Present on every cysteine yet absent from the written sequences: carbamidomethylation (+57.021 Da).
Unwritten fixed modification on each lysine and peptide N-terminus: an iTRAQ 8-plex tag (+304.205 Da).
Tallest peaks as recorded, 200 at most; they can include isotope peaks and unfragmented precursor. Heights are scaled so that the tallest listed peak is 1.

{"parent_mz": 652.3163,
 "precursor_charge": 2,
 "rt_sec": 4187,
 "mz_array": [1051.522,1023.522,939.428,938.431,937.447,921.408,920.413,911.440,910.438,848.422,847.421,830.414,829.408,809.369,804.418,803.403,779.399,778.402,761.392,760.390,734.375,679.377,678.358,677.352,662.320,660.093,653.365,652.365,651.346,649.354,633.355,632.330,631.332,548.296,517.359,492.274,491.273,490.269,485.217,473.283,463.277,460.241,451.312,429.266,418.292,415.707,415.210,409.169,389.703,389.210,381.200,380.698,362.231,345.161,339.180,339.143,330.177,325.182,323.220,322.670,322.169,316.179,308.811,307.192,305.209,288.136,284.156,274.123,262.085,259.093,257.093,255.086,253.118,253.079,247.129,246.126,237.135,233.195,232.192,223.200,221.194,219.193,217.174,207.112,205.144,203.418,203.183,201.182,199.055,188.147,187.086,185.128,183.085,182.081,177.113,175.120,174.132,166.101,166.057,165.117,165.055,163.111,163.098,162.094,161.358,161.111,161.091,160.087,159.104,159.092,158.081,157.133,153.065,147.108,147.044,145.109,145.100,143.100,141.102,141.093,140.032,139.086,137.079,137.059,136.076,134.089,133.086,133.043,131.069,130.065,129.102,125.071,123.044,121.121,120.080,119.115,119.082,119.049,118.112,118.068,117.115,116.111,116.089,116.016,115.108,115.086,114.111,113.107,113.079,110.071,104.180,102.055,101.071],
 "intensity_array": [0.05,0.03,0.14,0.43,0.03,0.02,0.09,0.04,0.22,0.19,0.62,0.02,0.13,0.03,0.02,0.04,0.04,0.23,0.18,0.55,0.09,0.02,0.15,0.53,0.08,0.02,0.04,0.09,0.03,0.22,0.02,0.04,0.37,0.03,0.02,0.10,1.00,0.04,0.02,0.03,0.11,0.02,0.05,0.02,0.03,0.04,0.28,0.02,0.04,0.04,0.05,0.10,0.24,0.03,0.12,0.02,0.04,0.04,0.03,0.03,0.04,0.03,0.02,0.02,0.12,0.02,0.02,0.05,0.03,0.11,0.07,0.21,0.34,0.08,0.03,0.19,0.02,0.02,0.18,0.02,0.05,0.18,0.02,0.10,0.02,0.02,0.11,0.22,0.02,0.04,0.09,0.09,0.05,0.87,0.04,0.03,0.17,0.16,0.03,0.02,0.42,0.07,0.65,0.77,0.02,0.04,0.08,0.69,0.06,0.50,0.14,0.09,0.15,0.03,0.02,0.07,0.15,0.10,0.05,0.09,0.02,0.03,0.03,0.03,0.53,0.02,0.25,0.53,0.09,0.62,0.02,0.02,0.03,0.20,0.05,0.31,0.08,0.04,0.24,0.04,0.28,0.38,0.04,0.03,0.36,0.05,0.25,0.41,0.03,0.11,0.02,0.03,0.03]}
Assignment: GEWTCIAY - 99%
Chemical formula: C52[13C]7H86N13[15N]O17S | Calculated monoisotopic mass: 1302.6221 Da | Mass error: -3.1 ppm | Bond coverage: 7 of 7 | Source protein: Fibronectin (FN1, P02751) | Taxon: Homo sapiens | Peptide ends: one end was not made by the enzyme | Order taken from the database: none
Explained peaks:
- 491.27: b2
- 182.08: y1
- 760.39: b4-H2O
- 133.04: Imm-C(cam)
- 677.35: b3
- 136.08: Imm-Y
- 159.09: Imm-W
- 938.43: b5
- 113.11: reporter
- 116.11: reporter
- 115.11: reporter
- 253.12: y2
- 119.12: reporter
- 117.12: reporter
- 114.11: reporter
- 118.11: reporter
- 362.23: b1
- 778.40: b4
- 649.35: a3
- 910.44: a5
- 121.12: reporter
- 761.39: b4-H2O M+1
- 678.36: b3 M+1
- 939.43: b5 M+1
- 305.21: whole tag
- 463.28: a2
- 492.27: b2 M+1
- 920.41: b5-H2O
- 1051.52: b6
- 183.09: y1 M+1
- 779.40: b4 M+1
- 911.44: a5 M+1
- 1023.52: a6
- 137.08: Imm-Y M+1
- 102.06: Imm-E
- 345.16: internal-CIA
- 921.41: b5-H2O M+1

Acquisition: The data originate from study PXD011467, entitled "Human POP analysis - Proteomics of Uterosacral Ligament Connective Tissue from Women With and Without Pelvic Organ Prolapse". This sample is of Homo sapiens origin. enzyme=trypsin. MS used: Q Exactive.